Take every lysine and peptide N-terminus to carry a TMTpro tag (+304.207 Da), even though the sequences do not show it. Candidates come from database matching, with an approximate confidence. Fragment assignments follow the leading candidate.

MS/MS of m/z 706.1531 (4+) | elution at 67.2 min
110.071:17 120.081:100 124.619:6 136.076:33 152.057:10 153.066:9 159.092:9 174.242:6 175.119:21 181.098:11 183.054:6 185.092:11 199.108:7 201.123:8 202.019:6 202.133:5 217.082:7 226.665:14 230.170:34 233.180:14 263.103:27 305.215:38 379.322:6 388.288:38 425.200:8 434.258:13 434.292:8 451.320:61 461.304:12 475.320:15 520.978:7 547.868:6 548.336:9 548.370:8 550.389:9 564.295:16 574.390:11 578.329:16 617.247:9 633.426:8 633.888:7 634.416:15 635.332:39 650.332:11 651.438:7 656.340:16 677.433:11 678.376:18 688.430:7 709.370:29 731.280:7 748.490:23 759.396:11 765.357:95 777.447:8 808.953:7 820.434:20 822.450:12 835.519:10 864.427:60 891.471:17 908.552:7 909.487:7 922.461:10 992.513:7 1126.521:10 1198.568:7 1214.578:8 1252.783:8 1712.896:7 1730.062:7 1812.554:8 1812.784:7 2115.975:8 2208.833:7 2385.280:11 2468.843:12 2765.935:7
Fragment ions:
120.081 → Imm-F
305.215 → intact tag
434.258 → b1
434.292 → y1-NH3
451.320 → y1
550.389 → y2
633.426 → y3-H2O
634.416 → y6²⁺
650.332 → b3
651.438 → y3
677.433 → internal MLK
748.490 → y4
765.357 → b4
835.519 → y5
864.427 → b5
1126.521 → b7
ID: ETDDVFDALMLKSPTVK
Est. probability: 0.99
Chemical formula: C108[13C]21H212N22[15N]6O38S
Precursor error: +2.4 ppm
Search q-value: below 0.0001
Protein: Grainyhead-like protein 2 homolog (GRHL2, Q6ISB3)
Protein positions: 545-561

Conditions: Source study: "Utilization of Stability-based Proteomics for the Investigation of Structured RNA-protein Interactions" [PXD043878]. The sample is from Homo sapiens. Sample details: strain: LNCaP; material: nuclear lysate. For digestion, trypsin was used. Run on Orbitrap Exploris 480, fragmented with HCD.